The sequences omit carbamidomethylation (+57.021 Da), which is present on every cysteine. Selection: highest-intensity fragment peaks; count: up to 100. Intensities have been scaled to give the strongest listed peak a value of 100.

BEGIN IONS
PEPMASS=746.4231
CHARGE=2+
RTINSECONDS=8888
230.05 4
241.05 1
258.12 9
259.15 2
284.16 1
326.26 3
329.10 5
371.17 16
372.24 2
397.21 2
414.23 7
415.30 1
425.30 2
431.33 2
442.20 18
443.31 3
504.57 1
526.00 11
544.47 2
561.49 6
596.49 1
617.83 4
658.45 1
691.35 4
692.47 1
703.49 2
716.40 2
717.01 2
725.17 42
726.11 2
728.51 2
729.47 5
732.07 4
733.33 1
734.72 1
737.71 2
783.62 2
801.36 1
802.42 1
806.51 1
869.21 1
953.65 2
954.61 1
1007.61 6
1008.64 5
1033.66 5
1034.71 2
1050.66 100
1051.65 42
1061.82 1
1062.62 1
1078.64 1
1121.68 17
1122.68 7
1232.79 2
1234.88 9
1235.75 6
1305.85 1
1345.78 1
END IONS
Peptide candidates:
* WALAPFDFLK(+43.01)LK [0.90]
Modified residues: carbamylation on K10
Calculated mass: 1490.8286 Da
Precursor error: +2.1 ppm
Backbone bonds with an ion: 7 of 11
Neutral mass: 1490.832 Da
Fragment matches: 230.05 is a2, 258.12 is b2, 371.17 is b3, 372.24 is b3 isotope, 425.30 is b4-NH3, 431.33 is y3, 442.20 is b4, 443.31 is b4 isotope, 526.00 is y8 2+, 561.49 is y9 2+, 617.83 is y10 2+, 691.35 is y5, 692.47 is y5 isotope, 801.36 is b7, 1050.66 is y8, 1051.65 is y8 isotope, 1121.68 is y9, 1122.68 is y9 isotope, 1232.79 is b10, 1234.88 is y10, 1235.75 is y10 isotope, 1345.78 is b11

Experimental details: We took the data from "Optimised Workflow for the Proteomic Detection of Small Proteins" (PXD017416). Species sampled: Bacillus subtilis subsp. subtilis str. 168. Sample conditions: strain: 168 trp+; material: cells; extract: Lys-C digest; method: LTQ Orbitrap Elite, CID. Fragment ions were generated by CID. Fragment tolerance: 0.5 m/z.